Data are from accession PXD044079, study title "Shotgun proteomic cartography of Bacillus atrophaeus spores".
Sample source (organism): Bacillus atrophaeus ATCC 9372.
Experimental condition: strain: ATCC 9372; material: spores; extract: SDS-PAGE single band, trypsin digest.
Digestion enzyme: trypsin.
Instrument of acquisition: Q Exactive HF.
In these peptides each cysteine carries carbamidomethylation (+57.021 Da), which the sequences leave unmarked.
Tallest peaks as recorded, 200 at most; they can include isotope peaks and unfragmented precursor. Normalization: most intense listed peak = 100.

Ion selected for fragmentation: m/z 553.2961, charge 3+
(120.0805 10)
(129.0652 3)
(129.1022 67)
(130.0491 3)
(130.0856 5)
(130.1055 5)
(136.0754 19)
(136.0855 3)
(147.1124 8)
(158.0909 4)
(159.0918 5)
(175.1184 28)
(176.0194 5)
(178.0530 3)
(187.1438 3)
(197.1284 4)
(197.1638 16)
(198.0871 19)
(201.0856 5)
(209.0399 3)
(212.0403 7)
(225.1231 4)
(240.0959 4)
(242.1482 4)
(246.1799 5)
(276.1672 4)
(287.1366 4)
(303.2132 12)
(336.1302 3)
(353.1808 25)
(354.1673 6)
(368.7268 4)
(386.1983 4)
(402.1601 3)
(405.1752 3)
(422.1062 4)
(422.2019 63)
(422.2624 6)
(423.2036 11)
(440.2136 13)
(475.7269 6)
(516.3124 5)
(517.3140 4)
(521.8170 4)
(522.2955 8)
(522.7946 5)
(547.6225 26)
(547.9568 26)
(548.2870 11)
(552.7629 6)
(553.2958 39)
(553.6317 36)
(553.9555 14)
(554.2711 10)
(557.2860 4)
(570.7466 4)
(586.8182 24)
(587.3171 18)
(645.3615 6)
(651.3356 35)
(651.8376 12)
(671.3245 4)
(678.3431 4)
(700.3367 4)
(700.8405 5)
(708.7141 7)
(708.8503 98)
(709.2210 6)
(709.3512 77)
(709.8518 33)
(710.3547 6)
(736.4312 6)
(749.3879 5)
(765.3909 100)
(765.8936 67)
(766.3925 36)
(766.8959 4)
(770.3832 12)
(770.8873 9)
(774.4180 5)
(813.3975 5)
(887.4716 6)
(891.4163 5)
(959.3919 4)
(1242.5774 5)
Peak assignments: 175.1184 = y1; 516.3124 = y4; 645.3615 = y5; 887.4716 = y7; 522.2955 = y8^2; 586.8182 = y9^2; 651.3356 = y10^2; 708.8503 = y11^2; 765.3909 = y12^2; 386.1983 = b6^2; 158.0909 = y1-NH3; 287.1366 = y2-NH3; 700.3367 = y11-NH3^2; 547.6225 = p-NH3^3; 553.2958 = p^3; 522.7946 = y8^2 isotope; 547.9568 = p-NH3^3 isotope; 548.2870 = p-NH3^3 2nd isotope; 553.6317 = p^3 isotope; 587.3171 = y9^2 isotope; 651.8376 = y10^2 isotope; 700.8405 = y11-NH3^2 isotope; 709.3512 = y11^2 isotope; 709.8518 = y11^2 2nd isotope; 710.3547 = y11^2 3rd isotope; 765.8936 = y12^2 isotope; 766.3925 = y12^2 2nd isotope; 766.8959 = y12^2 3rd isotope
Top hit: KIDEERLEEVIER - 0.99
Modifications: none | Theoretical neutral mass: 1656.8683 Da | Mass error: -1.1 ppm | Intensity explained: 59% | Bond coverage: 9 of 12 | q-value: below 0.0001 | Protein: ABC transporter ATP-binding protein (BATR1942_20975, A0ABN3ZHP2) | Protein positions: 108-120 | Observed mass: 1656.866 Da | Stretches of unproven order: L7-E8, V10-E12